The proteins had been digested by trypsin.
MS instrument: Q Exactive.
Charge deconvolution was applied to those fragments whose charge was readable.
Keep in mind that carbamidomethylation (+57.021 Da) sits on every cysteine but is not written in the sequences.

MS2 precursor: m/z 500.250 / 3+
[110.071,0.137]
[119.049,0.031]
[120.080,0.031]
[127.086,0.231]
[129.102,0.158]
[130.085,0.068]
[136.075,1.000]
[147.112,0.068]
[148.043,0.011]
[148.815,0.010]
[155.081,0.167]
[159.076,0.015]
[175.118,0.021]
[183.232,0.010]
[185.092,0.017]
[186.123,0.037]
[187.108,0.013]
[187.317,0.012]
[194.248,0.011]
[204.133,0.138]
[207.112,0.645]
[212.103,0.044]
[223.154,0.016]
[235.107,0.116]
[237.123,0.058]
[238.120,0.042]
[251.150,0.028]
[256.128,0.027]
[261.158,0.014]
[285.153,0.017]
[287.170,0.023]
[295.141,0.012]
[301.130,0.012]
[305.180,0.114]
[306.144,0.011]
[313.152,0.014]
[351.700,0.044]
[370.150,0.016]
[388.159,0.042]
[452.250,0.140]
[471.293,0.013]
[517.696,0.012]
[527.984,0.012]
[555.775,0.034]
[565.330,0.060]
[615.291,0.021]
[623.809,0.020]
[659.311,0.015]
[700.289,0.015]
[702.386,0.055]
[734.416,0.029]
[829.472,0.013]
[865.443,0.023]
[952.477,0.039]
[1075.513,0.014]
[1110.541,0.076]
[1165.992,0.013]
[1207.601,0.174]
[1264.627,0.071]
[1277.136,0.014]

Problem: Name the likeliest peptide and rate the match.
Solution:
1) AYGPGTSYHIFTGK | confident

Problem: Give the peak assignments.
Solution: 147.112: y1; 204.133: y2; 305.180: y3; 452.250: y4; 565.330: y5; 702.386: y6; 351.700: y6 2+; 865.443: y7; 952.477: y8; 1110.541: y10; 555.775: y10 2+; 1207.601: y11; 1264.627: y12; 235.107: b2; 129.102: y1-H2O; 130.085: y1-NH3; 186.123: y2-H2O; 187.108: y2-NH3; 287.170: y3-H2O; 623.809: y12-H2O 2+; 207.112: a2; 127.086: internal GP-CO; 155.081: internal GP; 159.076: internal GT; 212.103: internal GPG; 223.154: internal HI-CO; 251.150: internal HI; 256.128: internal PGT; 261.158: internal IF; 301.130: internal YH; 306.144: internal FTG; 370.150: internal SYH-H2O; 388.159: internal SYH; 110.071: imm H; 120.080: imm F; 136.075: imm Y